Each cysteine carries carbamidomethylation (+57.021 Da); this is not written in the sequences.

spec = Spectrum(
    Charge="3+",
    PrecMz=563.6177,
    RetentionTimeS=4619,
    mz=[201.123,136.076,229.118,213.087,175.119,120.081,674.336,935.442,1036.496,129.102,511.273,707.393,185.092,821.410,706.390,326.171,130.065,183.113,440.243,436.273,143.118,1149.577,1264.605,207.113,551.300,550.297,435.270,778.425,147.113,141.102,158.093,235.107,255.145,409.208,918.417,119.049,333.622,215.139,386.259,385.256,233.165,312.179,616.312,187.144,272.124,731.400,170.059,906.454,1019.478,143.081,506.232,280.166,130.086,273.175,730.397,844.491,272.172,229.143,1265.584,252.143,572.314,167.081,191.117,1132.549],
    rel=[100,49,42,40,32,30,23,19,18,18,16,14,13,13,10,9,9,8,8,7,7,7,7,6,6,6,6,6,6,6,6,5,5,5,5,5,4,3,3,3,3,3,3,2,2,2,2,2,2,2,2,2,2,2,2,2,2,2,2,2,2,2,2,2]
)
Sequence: DLVPDLTNFYAQHR
Reliability: 0.99
Next best: none
PTMs: none
Elemental formula: C76H113N21O23
Monoisotopic mass: 1687.8318 Da
Mass error: -0.3 ppm
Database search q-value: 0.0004
From protein: Succinate dehydrogenase iron-sulfur subunit (sdhB, N0BGM7)
Position in protein: 124-137
Neutral mass: 1687.831 Da
Fragment ions: 175.119 (y1+), 312.179 (y2+), 511.273 (y4+), 674.336 (y5+), 821.410 (y6+), 935.442 (y7+), 1036.496 (y8+), 1149.577 (y9+), 1264.605 (y10+), 229.118 (b2+), 158.093 (y1-NH3+), 918.417 (y7-NH3+), 1132.549 (y9-NH3+), 201.123 (a2+), 185.092 (PD-CO internal), 187.144 (LT-CO internal), 207.113 (YA-CO internal), 213.087 (PD internal), 215.139 (LT internal), 235.107 (YA internal), 326.171 (PDL internal), 120.081 (imm(F)), 136.076 (imm(Y))

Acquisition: Sampled organism(s): Hyphomicrobium sp. MC8b. The sample: strain: MC8b; material: cells; medium: mineral minimal medium; time: exponential phase; genome: PRJEB40967. The digestion used trypsin. Measured on Q Exactive HF.